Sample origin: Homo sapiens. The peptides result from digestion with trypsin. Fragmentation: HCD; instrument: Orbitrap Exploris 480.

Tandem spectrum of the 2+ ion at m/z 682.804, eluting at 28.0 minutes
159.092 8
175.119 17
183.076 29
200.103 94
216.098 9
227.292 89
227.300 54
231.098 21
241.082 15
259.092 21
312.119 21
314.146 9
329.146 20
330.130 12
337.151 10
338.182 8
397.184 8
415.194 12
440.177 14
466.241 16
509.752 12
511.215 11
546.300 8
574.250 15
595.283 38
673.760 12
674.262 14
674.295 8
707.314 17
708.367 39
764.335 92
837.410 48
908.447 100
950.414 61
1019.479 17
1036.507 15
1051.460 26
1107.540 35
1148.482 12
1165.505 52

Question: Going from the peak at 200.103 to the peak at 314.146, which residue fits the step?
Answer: The residue matching the gap of 114.043 is asparagine (N), residue mass 114.043.

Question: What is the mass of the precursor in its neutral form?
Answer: In daltons, 1363.593, from (m/z − 1.00728) × 2.

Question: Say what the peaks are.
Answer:
b2	200.103
y7	764.335
y8	950.414
y10	1165.505
b2-NH3	183.076
y9	1051.460
y1	175.119
y6	707.314
y10-H2O(2+)	574.250
b4	415.194
y10-NH3	1148.482
int NT	216.098
b3	314.146
b4-H2O	397.184
precursor-NH3(2+)	674.295
immonium W	159.092

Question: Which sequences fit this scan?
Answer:
1. AQNTWGC[+57.0215]GN[+0.9840]SLR	90%

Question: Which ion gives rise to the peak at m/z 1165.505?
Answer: At m/z 1165.505 the ion is y10, which denotes the last 10 residues (NTWGCGNSLR), charge 1+.

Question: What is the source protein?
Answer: Prelamin-A/C (LMNA, P02545), residues 516 to 527.

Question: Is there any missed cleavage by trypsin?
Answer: None present.